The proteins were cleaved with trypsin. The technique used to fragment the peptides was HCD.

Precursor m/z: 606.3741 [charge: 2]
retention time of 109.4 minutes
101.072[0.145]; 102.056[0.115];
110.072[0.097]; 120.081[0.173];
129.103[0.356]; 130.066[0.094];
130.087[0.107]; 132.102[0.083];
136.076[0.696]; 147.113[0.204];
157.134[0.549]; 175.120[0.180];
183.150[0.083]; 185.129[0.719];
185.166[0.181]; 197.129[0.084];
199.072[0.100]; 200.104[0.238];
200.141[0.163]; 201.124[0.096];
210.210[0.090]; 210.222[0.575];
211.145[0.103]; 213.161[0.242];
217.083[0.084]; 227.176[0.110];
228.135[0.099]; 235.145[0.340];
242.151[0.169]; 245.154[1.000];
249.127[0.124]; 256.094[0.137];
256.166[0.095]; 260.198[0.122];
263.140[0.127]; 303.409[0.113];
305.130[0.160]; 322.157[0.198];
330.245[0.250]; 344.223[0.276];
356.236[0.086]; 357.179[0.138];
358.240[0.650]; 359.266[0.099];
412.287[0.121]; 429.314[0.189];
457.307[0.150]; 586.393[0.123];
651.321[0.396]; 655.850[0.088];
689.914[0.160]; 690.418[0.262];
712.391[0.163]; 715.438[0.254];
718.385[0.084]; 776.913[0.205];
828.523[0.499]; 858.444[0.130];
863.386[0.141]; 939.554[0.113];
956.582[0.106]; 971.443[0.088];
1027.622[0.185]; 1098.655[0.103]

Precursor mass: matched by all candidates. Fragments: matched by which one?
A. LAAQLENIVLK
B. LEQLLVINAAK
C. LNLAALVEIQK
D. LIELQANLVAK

Selected: A, LAAQLENIVLK. Matches (b and y ions) = 11 for A, 2 for B, 3 for C and 3 for D.

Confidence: confident, 99%
Fragment annotation:
m/z 101.072: immonium Q
m/z 102.056: immonium E
m/z 129.103: y1-H2O
m/z 130.087: y1-NH3
m/z 147.113: y1
m/z 157.134: a2
m/z 185.129: b2
m/z 256.166: b3
m/z 260.198: y2
m/z 357.179: int. LEN
m/z 359.266: y3
m/z 586.393: y5
m/z 715.438: y6
m/z 828.523: y7
m/z 939.554: y8-NH3
m/z 956.582: y8
m/z 1027.622: y9
m/z 1098.655: y10